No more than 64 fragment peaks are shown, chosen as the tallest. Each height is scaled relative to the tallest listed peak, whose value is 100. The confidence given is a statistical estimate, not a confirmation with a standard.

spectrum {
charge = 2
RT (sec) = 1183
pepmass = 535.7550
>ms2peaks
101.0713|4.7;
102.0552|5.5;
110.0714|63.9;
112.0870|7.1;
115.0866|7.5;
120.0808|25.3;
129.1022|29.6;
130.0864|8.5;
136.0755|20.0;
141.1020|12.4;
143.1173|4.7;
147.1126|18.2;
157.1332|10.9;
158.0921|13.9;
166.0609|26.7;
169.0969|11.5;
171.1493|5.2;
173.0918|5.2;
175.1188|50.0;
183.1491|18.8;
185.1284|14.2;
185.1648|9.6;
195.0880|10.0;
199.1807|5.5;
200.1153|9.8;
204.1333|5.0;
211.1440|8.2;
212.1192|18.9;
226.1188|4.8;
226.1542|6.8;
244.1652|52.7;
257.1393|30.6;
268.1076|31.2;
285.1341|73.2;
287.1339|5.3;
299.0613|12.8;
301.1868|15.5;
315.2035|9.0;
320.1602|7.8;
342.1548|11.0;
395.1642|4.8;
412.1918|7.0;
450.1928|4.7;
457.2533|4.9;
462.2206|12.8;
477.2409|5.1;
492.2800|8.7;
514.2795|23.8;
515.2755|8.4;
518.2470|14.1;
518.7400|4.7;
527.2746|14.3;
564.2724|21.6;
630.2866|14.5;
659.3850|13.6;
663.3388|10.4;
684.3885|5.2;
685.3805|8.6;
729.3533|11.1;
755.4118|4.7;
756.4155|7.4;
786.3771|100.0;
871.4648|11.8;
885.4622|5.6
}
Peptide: FHGVYYER
Confidence: 99%
Not ruled out: n/a
Modifications: none; Calculated monoisotopic mass: 1069.4981 Da; Share of listed intensity explained: 46%; Bonds covered: 5 of 7; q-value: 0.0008; Observed mass: 1069.495 Da; Residues the ladder does not order: Y5-E7
Identified fragments: 102.0552 is immonium E, 110.0714 is immonium H, 112.0870 is immonium R-NH3, 120.0808 is immonium F, 136.0755 is immonium Y, 158.0921 is y(1)-NH3+, 175.1188 is y(1)+, 195.0880 is int. HG, 257.1393 is a(2)+, 285.1341 is b(2)+, 287.1339 is y(2)-NH3+, 320.1602 is int. GVY, 342.1548 is b(3)+, 450.1928 is y(3)-NH3+, 462.2206 is y(7)++, 630.2866 is y(4)+, 729.3533 is y(5)+, 786.3771 is y(6)+

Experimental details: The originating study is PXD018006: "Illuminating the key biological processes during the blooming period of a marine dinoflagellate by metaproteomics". The sample originates from Prorocentrum donghaiense. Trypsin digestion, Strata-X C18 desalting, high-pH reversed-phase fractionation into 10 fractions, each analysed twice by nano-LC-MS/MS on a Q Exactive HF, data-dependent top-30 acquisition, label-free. Conditions of this sample: material: cells (field phytoplankton); setting: coastal sea, dinoflagellate bloom area; extract: tryptic peptides, high-pH reversed-phase fraction. Peptides were produced with trypsin as the protease. The spectra come from Q Exactive HF, and fragmentation was by HCD.